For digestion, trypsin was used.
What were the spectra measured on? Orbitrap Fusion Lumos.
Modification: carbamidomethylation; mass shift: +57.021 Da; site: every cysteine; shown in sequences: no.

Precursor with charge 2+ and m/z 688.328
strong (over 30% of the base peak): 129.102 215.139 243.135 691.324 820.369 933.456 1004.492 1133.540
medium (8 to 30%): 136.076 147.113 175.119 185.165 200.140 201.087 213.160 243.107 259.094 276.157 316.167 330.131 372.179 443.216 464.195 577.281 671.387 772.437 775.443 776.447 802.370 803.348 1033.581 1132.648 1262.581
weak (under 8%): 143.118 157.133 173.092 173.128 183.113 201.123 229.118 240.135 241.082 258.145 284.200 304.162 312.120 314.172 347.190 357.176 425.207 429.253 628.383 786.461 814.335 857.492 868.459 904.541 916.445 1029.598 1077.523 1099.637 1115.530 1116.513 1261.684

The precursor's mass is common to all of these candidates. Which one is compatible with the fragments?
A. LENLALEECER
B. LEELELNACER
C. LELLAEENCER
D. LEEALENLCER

It's D: LEEALENLCER. The number of matched b and y ions is 7 for A, 8 for B, 6 for C and 13 for D.

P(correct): 99%
Fragment matches:
mz,ion
173.092,int(EA-CO)
175.119,y1+
201.087,int(EA)
215.139,a2+
241.082,int(EE-H2O)
243.135,b2+
259.094,int(EE)
304.162,y2+
312.120,int(EEA-H2O)
314.172,int(EAL)
330.131,int(EEA)
372.179,b3+
425.207,b4-H2O+
443.216,b4+
464.195,y3+
577.281,y4+
691.324,y5+
802.370,y6-H2O+
803.348,y6-NH3+
820.369,y6+
933.456,y7+
1004.492,y8+
1115.530,y9-H2O+
1116.513,y9-NH3+
1133.540,y9+
1262.581,y10+